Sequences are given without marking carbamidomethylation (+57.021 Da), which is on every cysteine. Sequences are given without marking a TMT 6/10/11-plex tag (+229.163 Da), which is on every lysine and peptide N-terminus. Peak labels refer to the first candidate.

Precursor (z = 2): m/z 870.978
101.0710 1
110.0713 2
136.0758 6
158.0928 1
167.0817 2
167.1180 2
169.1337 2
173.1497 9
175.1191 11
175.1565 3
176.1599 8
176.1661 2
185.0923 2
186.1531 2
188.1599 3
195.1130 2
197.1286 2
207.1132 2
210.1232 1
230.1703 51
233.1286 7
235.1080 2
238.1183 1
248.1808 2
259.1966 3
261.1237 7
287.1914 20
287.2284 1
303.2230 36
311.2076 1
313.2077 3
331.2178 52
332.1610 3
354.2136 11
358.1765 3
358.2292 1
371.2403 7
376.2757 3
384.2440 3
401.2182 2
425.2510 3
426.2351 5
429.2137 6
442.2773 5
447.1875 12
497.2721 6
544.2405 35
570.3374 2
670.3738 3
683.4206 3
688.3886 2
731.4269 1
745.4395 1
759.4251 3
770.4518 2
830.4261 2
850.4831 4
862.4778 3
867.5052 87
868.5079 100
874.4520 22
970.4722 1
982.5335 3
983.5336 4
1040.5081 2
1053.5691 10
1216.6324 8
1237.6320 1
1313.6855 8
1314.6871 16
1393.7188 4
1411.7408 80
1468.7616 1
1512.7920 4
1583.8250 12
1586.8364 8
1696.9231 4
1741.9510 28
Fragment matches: y1 +R = 175.12; y3 +PV = 371.24; y4 +A = 442.28; y5 +Q = 570.34; y6 +L = 683.42; y7 +S = 770.45; y8 +P = 867.51; y9 +D = 982.53; y10 +A = 1053.57; y11 +Y = 1216.63; y12 +P = 1313.69; b1 +T = 331.22; b4 +PPY = 688.39; b5 +A = 759.43; b6 +D = 874.45; y1-NH3 = 158.09; y3-NH3 = 354.21; y4-NH3 = 425.25; y8-NH3 = 850.48; y13-NH3 = 1393.72; b4-H2O = 670.37; a1 = 303.22; a5 = 731.43; int. PYA = 332.16; int. PPY = 358.18; int. PSLQ = 426.24; int. PPYA = 429.21; int. PYAD = 447.19; int. PSLQA = 497.27; int. PPYAD = 544.24; imm. Q = 101.07; imm. Y = 136.08; intact tag = 230.17
Proposed peptides:
1. TPPYADPSLQAPVR	confident
Explained intensity: 53%
Bond coverage: 12 of 13
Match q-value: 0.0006
Source protein: Transcription factor p65 (RELA, Q04206)
Taxon: Homo sapiens

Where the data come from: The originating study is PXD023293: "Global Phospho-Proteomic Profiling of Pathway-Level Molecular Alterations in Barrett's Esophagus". The sample is from Homo sapiens. Sample conditions: material: esophageal biopsy; multiplexed: Barrett's esophagus, paired adjacent normal and non-Barrett's control biopsies. Peptides were produced with trypsin as the protease. MS used: Q Exactive HF-X. Note that fragments of known charge are reported as if singly charged.